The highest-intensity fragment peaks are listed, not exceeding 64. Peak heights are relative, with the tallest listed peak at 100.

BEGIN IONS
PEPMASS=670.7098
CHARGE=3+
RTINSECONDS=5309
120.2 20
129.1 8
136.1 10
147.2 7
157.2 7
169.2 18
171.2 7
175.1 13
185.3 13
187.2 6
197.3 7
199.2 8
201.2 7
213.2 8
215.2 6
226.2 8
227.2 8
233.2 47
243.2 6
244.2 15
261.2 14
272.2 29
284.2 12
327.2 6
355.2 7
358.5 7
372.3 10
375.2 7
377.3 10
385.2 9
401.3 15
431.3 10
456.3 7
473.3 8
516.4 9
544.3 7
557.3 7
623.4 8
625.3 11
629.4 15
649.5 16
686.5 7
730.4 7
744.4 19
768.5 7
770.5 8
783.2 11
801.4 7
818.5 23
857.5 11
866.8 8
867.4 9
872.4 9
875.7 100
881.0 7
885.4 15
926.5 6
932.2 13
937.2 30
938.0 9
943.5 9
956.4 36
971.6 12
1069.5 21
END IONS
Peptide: M[+15.9949]INANRPIINLDLDLLR
Probability correct: 0.99
Not ruled out: none close
Calculated monoisotopic mass: 2009.1092 Da | Error: -0.8 ppm | Explained intensity: 39% | Bond coverage: 12 of 16 | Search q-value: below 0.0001 | Neutral mass: 2009.108 Da
Peak annotations: 875.7 y15 2+; 233.2 a2; 818.5 y14 2+; 744.4 y6; 629.4 y5; 401.3 y3; 261.2 b2; 175.1 y1; 932.2 y16 2+; 971.6 y8; 783.2 y13 2+; 857.5 y7; 516.4 y4; 375.2 b3; 201.2 y3 2+; 157.2 y1-H2O; 926.5 b8

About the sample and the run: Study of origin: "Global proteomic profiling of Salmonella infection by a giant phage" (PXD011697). Organism of origin: Salmonella phage SPN3US. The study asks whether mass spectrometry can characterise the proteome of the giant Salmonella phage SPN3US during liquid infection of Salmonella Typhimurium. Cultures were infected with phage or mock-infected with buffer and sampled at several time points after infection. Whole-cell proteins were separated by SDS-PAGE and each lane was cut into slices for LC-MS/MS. The sample: material: cells; medium: M9CA medium with glucose. Proteins were subjected to digestion with trypsin. Analysis was carried out on Orbitrap Fusion Lumos. Fragment m/z values are accurate only to about 0.5.